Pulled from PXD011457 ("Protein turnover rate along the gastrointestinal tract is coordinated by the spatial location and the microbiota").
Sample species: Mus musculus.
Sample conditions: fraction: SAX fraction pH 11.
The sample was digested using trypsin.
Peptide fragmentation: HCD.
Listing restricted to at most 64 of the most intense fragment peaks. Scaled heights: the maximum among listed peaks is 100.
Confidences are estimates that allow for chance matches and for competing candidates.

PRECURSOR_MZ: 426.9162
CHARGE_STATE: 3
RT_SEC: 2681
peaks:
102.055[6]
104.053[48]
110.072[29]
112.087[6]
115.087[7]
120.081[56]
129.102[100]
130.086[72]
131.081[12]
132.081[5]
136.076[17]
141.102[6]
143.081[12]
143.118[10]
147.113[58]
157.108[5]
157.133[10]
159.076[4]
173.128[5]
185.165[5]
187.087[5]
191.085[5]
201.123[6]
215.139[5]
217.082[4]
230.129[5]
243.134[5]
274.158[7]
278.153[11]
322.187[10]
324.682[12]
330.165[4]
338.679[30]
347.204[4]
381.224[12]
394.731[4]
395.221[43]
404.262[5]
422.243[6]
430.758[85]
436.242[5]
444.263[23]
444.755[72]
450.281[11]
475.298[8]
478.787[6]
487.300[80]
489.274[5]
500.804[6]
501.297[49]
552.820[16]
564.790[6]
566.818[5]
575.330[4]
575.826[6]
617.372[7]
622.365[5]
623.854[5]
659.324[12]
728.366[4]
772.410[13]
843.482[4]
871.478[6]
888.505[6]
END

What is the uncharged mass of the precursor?
1277.727 Da = 3 × (m/z − 1.00728).

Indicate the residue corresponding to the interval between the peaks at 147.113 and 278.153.
A residue mass of 131.040, that of methionine (M), matches the observed gap of 131.040.

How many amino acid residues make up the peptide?
Peptide length = 10 residues.

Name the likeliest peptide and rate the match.
RAYRELVLMK 0.99

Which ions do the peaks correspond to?
147.113 y1; 278.153 y2; 274.158 b4(2+); 338.679 b5(2+); 395.221 b6(2+); 888.505 b7; 444.755 b7(2+); 501.297 b8(2+); 566.818 b9(2+); 129.102 y1-H2O; 130.086 y1-NH3; 552.820 y9-H2O(2+); 659.324 b5-NH3; 330.165 b5-NH3(2+); 772.410 b6-NH3; 871.478 b7-NH3; 436.242 b7-NH3(2+); 215.139 int. EL-CO; 243.134 int. EL; 102.055 Imm-E; 104.053 Imm-M; 112.087 Imm-R-NH3; 136.076 Imm-Y

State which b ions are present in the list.
b4, b5, b6, b7, b8 and b9.

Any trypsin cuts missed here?
The enzyme failed to cut after R1 and R4, giving a count of 2.

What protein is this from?
Mitogen-activated protein kinase 8 (Mapk8, Q91Y86), residues 69 to 78 (other genes whose proteins hold it: 1).